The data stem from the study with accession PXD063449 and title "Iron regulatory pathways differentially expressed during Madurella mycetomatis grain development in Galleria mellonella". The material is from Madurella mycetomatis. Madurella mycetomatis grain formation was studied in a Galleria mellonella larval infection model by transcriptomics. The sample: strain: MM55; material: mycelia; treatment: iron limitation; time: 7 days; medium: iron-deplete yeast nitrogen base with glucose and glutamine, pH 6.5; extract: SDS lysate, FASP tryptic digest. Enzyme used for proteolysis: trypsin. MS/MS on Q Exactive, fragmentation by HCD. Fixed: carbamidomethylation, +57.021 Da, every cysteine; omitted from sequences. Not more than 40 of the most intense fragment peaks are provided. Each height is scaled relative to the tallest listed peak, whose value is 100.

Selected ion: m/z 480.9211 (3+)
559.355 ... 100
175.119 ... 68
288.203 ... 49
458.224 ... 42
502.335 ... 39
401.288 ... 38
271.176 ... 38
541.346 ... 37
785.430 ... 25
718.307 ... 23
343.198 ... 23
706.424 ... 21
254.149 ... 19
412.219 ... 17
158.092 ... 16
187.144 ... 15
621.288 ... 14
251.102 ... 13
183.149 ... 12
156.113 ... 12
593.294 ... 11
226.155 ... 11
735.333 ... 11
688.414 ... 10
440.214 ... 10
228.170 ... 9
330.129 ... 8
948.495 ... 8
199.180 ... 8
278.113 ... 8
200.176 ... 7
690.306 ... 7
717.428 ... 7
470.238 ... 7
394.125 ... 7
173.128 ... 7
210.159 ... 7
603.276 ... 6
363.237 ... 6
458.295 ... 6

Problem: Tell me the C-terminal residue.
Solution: Residue: arginine (R).

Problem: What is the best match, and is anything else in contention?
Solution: KVDDYNFGTILR (almost certain, 99%)

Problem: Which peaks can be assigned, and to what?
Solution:
- 559.355: y5
- 175.119: y1
- 288.203: y2
- 458.224: b4
- 502.335: y4
- 401.288: y3
- 271.176: y2-NH3
- 541.346: y5-H2O
- 718.307: b6-NH3
- 343.198: b3
- 706.424: y6
- 158.092: y1-NH3
- 621.288: b5
- 593.294: a5
- 735.333: b6
- 688.414: y6-H2O
- 440.214: b4-H2O
- 228.170: b2
- 330.129: internal-VDD
- 278.113: internal-YN
- 200.176: a2
- 394.125: internal-DDY
- 210.159: b2-H2O
- 603.276: b5-H2O

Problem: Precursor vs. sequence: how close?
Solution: The calculated m/z is 480.9209, so the error is +0.4 ppm.

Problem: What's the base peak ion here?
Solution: The signal at m/z 559.355 corresponds to y5, namely the last 5 residues (GTILR), charge 1+.

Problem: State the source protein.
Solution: Protein PBDC1 (MMYC01_208457, A0A175VSW5), residues 70 to 81.